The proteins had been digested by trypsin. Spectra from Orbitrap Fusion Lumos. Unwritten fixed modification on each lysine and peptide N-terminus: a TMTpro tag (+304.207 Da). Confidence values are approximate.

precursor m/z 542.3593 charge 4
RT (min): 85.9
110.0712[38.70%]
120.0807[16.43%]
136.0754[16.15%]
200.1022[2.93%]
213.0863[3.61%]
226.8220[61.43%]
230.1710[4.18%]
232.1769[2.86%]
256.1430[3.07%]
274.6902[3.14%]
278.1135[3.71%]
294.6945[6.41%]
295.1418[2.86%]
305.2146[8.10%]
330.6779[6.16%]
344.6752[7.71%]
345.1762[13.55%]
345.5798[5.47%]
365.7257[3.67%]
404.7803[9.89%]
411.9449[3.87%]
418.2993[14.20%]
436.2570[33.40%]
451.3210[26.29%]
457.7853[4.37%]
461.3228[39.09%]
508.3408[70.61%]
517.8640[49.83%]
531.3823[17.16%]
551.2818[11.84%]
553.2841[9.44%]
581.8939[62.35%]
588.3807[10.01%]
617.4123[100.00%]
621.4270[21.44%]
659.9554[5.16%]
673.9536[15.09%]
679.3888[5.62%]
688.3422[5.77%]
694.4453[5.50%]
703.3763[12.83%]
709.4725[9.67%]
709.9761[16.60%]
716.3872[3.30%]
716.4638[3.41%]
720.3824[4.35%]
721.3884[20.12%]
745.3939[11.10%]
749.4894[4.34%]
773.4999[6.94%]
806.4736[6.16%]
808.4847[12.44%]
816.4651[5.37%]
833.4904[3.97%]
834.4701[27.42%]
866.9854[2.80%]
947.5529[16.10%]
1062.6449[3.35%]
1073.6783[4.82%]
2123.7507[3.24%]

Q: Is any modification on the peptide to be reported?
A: None to report.

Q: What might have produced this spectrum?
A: KAILQAIAQIGK
Match confidence: high, 99%

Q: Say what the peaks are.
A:
- y(1)+, 451.3210
- y(2)+, 508.3408
- y(3)+, 621.4270
- y(4)+, 749.4894
- b(2)++, 404.7803
- b(3)++, 461.3228
- b(4)++, 517.8640
- b(5)++, 581.8939
- b(6)++, 617.4123
- b(7)++, 673.9536
- b(8)++, 709.4725
- b(9)++, 773.4999
- internal QA, 200.1022
- tag ion, 305.2146
- b(8)++ isotope, 709.9761

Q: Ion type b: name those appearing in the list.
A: b2, b3, b4, b5, b6, b7, b8 and b9.

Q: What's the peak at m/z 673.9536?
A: m/z 673.9536 is assigned as b(7)++, that is, the first 7 residues (KAILQAI), charge 2+.

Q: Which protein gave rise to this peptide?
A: Poxvirus G6 (Bd3605, Q6MHE4), residues 420 to 431.

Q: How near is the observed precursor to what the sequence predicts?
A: The error is 0.0 ppm, given a calculated m/z of 542.3593.